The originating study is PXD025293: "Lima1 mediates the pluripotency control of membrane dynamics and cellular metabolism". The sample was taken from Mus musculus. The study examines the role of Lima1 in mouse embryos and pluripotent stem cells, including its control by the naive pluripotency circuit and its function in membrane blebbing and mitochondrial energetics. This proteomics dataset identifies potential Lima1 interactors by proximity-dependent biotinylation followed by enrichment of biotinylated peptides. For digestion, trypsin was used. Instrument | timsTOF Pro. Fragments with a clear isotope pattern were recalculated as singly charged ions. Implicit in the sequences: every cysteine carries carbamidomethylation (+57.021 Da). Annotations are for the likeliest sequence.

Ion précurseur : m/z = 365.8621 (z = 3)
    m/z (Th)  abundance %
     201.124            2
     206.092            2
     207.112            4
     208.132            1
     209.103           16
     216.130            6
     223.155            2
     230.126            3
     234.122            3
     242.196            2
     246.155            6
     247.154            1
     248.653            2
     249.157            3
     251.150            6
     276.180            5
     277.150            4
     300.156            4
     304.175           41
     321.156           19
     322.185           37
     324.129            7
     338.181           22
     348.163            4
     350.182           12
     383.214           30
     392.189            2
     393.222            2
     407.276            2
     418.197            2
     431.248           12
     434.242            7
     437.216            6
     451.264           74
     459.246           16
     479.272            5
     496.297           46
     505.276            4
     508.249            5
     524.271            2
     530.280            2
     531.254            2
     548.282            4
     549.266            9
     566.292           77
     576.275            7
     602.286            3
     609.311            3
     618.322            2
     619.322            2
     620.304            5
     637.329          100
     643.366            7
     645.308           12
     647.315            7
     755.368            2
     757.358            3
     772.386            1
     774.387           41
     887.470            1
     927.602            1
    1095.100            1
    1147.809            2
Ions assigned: 209.103 is b2; 223.155 is internal IH-28; 230.126 is b4^2+; 251.150 is internal IH; 300.156 is internal ADI; 304.175 is b3-18; 321.156 is y2-17; 322.185 is b3; 324.129 is internal HAD; 338.181 is y2; 393.222 is internal AIHA; 431.248 is a4; 434.242 is y3-17; 437.216 is internal IHAD; 451.264 is y3; 459.246 is b4; 530.280 is b5; 548.282 is y4-18; 549.266 is y4-17; 566.292 is y4; 619.322 is y5-18; 620.304 is y5-17; 637.329 is y5; 645.308 is b6; 757.358 is y6-17; 774.387 is y6; 887.470 is y7
Candidates, best first:
1) HAIHADIYR [99%]
Modified residues: none; Formula: C49H74N16O13; Theoretical neutral mass: 1094.5621 Da; From protein: Methionine--tRNA ligase, cytoplasmic (Mars1, Q68FL6); Position in protein: 339-347; Species: Mus musculus; Cleavage: one end was not made by the enzyme; Order not shown by the fragments: H1-A2, Y8-R9